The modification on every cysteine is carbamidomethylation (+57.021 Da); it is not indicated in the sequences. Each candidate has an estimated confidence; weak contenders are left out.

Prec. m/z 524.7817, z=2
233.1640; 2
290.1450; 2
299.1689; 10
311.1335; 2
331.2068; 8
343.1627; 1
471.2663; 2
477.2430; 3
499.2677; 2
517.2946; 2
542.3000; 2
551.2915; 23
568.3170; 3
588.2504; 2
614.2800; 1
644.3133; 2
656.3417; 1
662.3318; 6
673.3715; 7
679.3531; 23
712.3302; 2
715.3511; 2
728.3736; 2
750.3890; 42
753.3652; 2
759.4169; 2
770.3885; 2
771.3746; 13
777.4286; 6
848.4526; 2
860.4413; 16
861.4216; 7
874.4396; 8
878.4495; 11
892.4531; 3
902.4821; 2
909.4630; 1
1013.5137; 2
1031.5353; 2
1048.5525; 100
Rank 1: GLQAQGYGVR - 0.99
Chemical formula: C45H73N15O14
Calculated mass: 1047.5461 Da
Share of listed intensity explained: 73%
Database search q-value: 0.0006
Order not shown by the fragments: G1-L2, G6-Y7, G8-V9
Peak labels:
- 1048.5525: precursor
- 750.3890: y7
- 679.3531: y6
- 551.2915: y5
- 878.4495: y8
- 299.1689: b3
- 331.2068: y3
- 874.4396: b9
- 861.4216: y8-NH3
- 662.3318: y6-NH3
- 477.2430: y4-NH3

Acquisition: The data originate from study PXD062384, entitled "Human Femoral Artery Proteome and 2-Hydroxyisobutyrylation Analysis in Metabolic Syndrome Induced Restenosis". The sample analysed here came from Homo sapiens. Cleaved with trypsin. Instrument used: timsTOF Pro. Charge deconvolution was applied to those fragments whose charge was readable.